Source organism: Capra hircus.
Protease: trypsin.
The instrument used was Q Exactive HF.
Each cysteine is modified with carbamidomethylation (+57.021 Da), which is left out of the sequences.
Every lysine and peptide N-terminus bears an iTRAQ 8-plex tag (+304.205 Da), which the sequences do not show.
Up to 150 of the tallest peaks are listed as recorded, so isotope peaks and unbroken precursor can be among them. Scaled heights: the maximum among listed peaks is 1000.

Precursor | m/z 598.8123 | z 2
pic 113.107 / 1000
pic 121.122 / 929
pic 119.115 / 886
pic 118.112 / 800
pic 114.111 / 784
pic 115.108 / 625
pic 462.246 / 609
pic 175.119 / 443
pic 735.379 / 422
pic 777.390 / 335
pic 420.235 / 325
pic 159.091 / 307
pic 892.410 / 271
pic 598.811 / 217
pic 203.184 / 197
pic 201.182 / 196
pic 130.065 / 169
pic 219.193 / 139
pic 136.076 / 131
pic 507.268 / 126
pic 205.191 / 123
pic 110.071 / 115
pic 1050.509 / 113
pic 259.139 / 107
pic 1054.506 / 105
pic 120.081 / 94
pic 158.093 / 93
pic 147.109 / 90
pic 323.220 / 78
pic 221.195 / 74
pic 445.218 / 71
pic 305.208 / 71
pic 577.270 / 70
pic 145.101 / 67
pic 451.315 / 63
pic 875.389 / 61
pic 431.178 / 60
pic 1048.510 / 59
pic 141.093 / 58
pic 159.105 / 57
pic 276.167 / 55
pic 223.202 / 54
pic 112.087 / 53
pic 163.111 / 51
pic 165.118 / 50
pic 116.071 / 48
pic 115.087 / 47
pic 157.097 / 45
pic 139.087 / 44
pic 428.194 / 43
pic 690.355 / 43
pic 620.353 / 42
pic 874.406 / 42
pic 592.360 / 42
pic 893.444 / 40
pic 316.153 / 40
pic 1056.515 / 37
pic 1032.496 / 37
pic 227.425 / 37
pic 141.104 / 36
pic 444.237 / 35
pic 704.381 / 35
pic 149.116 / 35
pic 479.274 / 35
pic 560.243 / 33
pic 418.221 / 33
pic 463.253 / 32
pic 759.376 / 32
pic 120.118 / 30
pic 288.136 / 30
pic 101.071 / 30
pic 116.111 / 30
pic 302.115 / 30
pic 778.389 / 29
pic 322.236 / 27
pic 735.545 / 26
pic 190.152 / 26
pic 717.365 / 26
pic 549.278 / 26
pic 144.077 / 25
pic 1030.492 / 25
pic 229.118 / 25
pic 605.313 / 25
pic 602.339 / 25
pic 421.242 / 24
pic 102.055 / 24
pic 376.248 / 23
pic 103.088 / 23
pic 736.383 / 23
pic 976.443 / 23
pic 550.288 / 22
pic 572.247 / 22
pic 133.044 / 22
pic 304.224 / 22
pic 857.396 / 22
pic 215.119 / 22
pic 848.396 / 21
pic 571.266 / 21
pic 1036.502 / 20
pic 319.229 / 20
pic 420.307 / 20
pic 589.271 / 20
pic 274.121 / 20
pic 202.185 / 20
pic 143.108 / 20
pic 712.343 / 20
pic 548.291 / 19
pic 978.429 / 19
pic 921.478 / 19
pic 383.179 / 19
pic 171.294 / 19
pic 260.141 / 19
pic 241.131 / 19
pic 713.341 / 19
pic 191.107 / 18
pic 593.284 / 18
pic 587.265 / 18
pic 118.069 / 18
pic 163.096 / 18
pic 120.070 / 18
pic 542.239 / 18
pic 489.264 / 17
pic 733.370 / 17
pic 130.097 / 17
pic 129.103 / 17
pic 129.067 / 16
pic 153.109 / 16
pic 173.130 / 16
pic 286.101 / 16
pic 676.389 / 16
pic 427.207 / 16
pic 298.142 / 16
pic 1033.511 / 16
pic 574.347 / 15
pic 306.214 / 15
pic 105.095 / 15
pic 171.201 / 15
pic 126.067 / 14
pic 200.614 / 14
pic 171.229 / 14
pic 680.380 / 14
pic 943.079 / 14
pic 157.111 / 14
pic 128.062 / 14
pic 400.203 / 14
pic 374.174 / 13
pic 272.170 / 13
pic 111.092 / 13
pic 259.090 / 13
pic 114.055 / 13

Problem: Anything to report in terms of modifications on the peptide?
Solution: No, nothing to report.

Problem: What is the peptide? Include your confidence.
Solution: DSLDWTR, probability 99%

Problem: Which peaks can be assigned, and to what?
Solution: 113.107 tag reporter, 121.122 tag reporter, 119.115 tag reporter, 118.112 tag reporter, 114.111 tag reporter, 115.108 tag reporter, 462.246 y3, 175.119 y1, 735.379 b4, 777.390 y6, 420.235 b1, 159.091 imm. W, 598.811 parent++, 507.268 b2, 259.139 y2-NH3, 158.093 y1-NH3, 445.218 y3-NH3, 577.270 y4, 276.167 y2, 112.087 imm. R-NH3, 690.355 y5, 620.353 b3, 592.360 a3, 444.237 y3-H2O, 479.274 a2, 560.243 y4-NH3, 463.253 y3 iso1, 759.376 y6-H2O, 120.118 tag reporter, 288.136 int(WT), 116.111 tag reporter, 302.115 int(DW), 778.389 y6 iso1, 717.365 b4-H2O, 229.118 int(LD), 602.339 b3-H2O, 421.242 b1 iso1, 736.383 b4 iso1, 260.141 y2-NH3 iso1, 489.264 b2-H2O